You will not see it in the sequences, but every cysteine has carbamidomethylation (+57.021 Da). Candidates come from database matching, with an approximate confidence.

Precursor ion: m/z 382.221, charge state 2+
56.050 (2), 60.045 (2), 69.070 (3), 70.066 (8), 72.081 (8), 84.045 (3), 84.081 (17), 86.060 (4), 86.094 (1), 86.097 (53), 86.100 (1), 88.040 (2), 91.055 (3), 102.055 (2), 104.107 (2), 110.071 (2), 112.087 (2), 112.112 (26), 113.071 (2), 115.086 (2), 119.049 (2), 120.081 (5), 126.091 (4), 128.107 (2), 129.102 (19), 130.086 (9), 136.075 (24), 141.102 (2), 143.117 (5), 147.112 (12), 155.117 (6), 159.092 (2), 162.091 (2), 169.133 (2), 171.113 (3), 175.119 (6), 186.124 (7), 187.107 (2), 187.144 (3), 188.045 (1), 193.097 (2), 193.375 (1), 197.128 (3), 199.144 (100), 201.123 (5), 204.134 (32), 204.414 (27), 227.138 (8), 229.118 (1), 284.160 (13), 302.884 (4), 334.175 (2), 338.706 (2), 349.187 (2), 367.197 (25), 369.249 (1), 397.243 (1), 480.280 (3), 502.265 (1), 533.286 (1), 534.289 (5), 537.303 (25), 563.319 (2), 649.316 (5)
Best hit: [Delta:H(2)C(2)]-SLGLYGK (fairly high)
Theoretical neutral mass: 762.4276 Da
Backbone bonds with an ion: 5 of 6
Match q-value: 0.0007
Measured neutral mass: 762.427 Da
Order not shown by the fragments: S1-L2
Explained peaks:
56.050 2 ?
60.045 2 S immonium
69.070 3 ?
70.066 8 ?
72.081 8 ?
84.045 3 ?
84.081 17 K-NH3 immonium
86.060 4 a1+
86.094 1 ?
86.097 53 L/I immonium
86.100 1 ?
88.040 2 ?
91.055 3 ?
102.055 2 ?
104.107 2 ?
110.071 2 ?
112.087 2 ?
112.112 26 ?
113.071 2 ?
115.086 2 ?
119.049 2 ?
120.081 5 ?
126.091 4 ?
128.107 2 ?
129.102 19 y1-H2O+
130.086 9 y1-NH3+
136.075 24 Y immonium
141.102 2 ?
143.117 5 int(LG-CO)
147.112 12 y1+
155.117 6 ?
159.092 2 ?
162.091 2 ?
169.133 2 ?
171.113 3 int(LG)
175.119 6 ?
186.124 7 y2-H2O+
187.107 2 y2-NH3+
187.144 3 ?
188.045 1 ?
193.097 2 ?
193.375 1 ?
197.128 3 ?
199.144 100 a2+
201.123 5 ?
204.134 32 y2+
204.414 27 ?
227.138 8 b2+
229.118 1 ?
284.160 13 b3+
302.884 4 ?
334.175 2 int(GLY)
338.706 2 ?
349.187 2 y3-H2O+
367.197 25 y3+
369.249 1 a4+
397.243 1 b4+
480.280 3 y4+
502.265 1 ?
533.286 1 ?
534.289 5 ?
537.303 25 y5+
563.319 2 ?
649.316 5 ?

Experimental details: The specimen is from Mus musculus. Experimental condition: genotype: wild type; treatment: IgG control pull-down. The sample was digested using trypsin. Instrument = Q Exactive; fragmentation = HCD.